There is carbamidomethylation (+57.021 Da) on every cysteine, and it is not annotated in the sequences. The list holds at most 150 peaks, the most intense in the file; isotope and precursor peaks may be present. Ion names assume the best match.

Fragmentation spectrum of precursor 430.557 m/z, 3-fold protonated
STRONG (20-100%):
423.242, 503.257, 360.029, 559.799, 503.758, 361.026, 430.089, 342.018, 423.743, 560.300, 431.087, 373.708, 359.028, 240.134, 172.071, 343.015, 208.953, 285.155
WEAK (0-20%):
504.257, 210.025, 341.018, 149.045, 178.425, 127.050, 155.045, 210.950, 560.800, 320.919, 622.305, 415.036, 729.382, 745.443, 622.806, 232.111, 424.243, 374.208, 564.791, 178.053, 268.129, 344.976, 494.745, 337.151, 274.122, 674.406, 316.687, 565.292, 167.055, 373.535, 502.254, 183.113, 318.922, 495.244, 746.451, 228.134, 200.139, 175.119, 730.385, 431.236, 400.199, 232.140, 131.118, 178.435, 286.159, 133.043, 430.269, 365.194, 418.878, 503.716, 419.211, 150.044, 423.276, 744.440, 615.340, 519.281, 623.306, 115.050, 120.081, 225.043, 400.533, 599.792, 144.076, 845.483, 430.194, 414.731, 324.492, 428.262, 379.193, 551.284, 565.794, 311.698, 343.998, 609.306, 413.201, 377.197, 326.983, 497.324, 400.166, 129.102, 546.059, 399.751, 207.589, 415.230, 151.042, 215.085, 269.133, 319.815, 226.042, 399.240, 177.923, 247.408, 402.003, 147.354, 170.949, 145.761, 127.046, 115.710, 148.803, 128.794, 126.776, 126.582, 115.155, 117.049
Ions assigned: 175.12 [y1 +R], 232.14 [y2 +G], 519.28 [y4 +MR], 316.69 [y5++ +L], 373.71 [y6++ +N], 845.48 [y7 +V], 423.24 [y7++], 503.26 [y8++ +C], 559.80 [y9++ +L], 373.54 [y9+++], 172.07 [b2 +GN], 285.16 [b3 +L], 502.25 [y4-NH3], 615.34 [y5-NH3], 729.38 [y6-NH3], 365.19 [y6-NH3++], 414.73 [y7-NH3++], 494.75 [y8-NH3++], 551.28 [y9-NH3++], 155.05 [b2-NH3], 268.13 [b3-NH3], 144.08 [a2], 200.14 [int NL-CO], 228.13 [int NL], 274.12 [int LC], 133.04 [Imm-C(cam)], 269.13 [b3-NH3 isotope], 286.16 [b3 isotope], 374.21 [y6++ isotope], 415.23 [y7-NH3++ isotope], 423.74 [y7++ isotope], 424.24 [y7++ 2nd isotope], 495.24 [y8-NH3++ isotope], 503.76 [y8++ isotope], 504.26 [y8++ 2nd isotope], 560.30 [y9++ isotope], 560.80 [y9++ 2nd isotope], 730.39 [y6-NH3 isotope]
Candidate: GNLCVNLMRGR
Probability correct: 99%
Other candidates: none close
Elemental formula: C51H92N20O15S2
Theoretical neutral mass: 1288.6492 Da
Intensity explained: 49%
Protein: Complement C1q subcomponent subunit B (C1QB, P02746)
Protein positions: 178-188
Organism: Homo sapiens
Order taken from the database: G1-N2, M8-R9

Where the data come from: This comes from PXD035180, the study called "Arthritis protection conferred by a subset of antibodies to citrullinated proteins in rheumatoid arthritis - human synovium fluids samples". Sampled organism(s): Homo sapiens. The proteins underwent trypsin digestion. Spectra were acquired by HCD fragmentation; the instrument was Orbitrap Fusion Lumos.